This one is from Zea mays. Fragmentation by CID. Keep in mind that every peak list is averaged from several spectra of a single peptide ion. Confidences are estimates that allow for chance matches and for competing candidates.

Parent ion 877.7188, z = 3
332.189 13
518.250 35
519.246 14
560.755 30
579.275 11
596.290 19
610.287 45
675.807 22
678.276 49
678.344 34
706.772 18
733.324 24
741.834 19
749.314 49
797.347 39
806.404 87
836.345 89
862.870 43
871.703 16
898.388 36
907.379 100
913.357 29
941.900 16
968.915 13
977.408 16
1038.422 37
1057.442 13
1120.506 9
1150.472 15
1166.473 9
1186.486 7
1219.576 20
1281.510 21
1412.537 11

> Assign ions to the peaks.
* 332.19 = y3
* 518.25 = y5
* 678.28 = y6
* 749.31 = y7
* 836.35 = y8
* 907.38 = y9
* 1038.42 = y10
* 1166.47 = y11
* 1281.51 = y12
* 1412.54 = y13
* 706.77 = y13^2
* 913.36 = y17^2
* 579.28 = b5
* 678.34 = b6
* 806.40 = b8
* 1120.51 = b11
* 560.76 = b11^2
* 1219.58 = b12
* 610.29 = b12^2
* 675.81 = b13^2
* 733.32 = b14^2
* 797.35 = b15^2
* 862.87 = b16^2
* 898.39 = b17^2
* 941.90 = b18^2
* 977.41 = b19^2
* 1057.44 = b20^2
* 1150.47 = b22^2
* 968.92 = b19-NH3^2
* 871.70 = p-H2O^3
* 519.25 = y5 13C

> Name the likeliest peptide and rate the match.
VENHVVGAPC(cam)GVMDQMASAC(cam)GEANK - 99%

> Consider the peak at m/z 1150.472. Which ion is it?
That's b22^2 at m/z 1150.472, in other words the first 22 residues (VENHVVGAPCGVMDQMASACGE), charge 2+.

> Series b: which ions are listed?
b5, b6, b8, b11, b12, b13, b14, b15, b16, b17, b18, b19, b20 and b22.